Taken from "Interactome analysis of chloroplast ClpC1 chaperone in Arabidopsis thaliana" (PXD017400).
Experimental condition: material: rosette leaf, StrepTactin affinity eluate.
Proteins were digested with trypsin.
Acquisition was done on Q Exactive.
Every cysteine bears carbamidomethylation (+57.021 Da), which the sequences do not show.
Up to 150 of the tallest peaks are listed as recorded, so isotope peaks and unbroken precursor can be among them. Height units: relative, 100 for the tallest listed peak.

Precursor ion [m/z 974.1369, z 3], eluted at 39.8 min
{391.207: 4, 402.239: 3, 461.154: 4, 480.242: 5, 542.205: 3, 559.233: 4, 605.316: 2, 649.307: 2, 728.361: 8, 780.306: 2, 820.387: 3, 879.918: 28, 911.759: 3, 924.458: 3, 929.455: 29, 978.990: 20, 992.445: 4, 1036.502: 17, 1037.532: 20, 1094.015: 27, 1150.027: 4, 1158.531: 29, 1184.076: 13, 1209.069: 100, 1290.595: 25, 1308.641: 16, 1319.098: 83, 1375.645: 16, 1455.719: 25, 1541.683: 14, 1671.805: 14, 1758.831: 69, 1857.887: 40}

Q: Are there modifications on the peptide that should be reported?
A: No.

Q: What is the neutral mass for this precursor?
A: It is 2919.389 Da, since (m/z − 1.00728) × 3 gives that value.

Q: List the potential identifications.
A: {"GILGYTEDDVVSTDFVGDNRSSIFDAK": "99%"}

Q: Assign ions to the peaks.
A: y22++ = 1209.069, y24++ = 1319.098, y16 = 1758.831, y17 = 1857.887, y17++ = 929.455, y21++ = 1158.531, y16++ = 879.918, y20++ = 1094.015, y23++ = 1290.595, y13 = 1455.719, y9 = 1037.532, y18++ = 978.990, y19++ = 1036.502, y12 = 1308.641, y25++ = 1375.645, y15 = 1671.805, y13++ = 728.361, y4 = 480.242, int(TEDD) = 461.154, y21-NH3++ = 1150.027

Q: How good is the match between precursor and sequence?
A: From the calculated m/z, 974.1331, an error of +3.9 ppm follows.